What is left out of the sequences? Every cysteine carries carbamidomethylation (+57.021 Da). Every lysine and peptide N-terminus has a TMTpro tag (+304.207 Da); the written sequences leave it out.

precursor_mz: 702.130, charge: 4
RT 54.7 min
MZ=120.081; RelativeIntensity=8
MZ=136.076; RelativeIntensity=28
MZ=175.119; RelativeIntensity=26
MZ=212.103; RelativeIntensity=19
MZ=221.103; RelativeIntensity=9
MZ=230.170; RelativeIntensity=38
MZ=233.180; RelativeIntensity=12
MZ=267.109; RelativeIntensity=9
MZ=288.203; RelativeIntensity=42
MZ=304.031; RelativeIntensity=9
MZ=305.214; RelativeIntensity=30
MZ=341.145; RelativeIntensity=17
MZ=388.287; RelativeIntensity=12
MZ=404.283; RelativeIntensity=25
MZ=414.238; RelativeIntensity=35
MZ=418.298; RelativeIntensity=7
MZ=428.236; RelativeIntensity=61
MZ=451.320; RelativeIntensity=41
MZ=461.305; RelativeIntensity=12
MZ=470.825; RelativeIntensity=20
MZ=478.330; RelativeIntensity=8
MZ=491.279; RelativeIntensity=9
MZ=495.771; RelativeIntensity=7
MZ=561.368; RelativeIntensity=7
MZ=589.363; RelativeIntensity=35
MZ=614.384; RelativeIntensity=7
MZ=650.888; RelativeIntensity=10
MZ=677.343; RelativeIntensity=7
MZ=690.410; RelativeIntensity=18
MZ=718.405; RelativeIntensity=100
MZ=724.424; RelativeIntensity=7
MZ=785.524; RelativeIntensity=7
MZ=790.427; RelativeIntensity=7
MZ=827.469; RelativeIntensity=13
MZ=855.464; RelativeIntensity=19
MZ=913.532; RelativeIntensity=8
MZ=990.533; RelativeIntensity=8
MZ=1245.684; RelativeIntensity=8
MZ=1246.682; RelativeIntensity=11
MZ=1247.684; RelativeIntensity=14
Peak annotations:
120.08: Imm-F
136.08: Imm-Y
212.10: PN internal
267.11: EH internal
305.21: cleaved tag
341.15: PNE internal
404.28: b(1)
428.24: b(5)^2
451.32: y(1)
461.31: b(2)
470.83: y(3)^2
561.37: a(3)
589.36: b(3)
650.89: y(7)^2
690.41: a(4)
718.41: b(4)
724.42: y(8)^2
827.47: a(5)
855.46: b(5)
Match: VGQEHYPNEFTSGDGKK
Estimated confidence: 99%
PTMs: only the fixed ones | Chemical formula: C106[13C]21H196N26[15N]6O38 | Explained intensity: 62% | Bond coverage: 9 of 16 | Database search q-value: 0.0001 | Source protein: Beta-ureidopropionase (Upb1, Q03248) | Protein positions: 289-305 | Taxon: Rattus norvegicus | Measured neutral mass: 2804.491 Da | Residues the ladder does not order: Y6-E9, T11-D14, G15-K16

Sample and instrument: Sample origin: Rattus norvegicus. Conditions of this sample: strain: Wistar (RjHan:WI), male; material: liver; fraction: 2. Peptides were produced with trypsin as the protease. For these measurements the instrument was Q Exactive HF and fragmentation was done by HCD.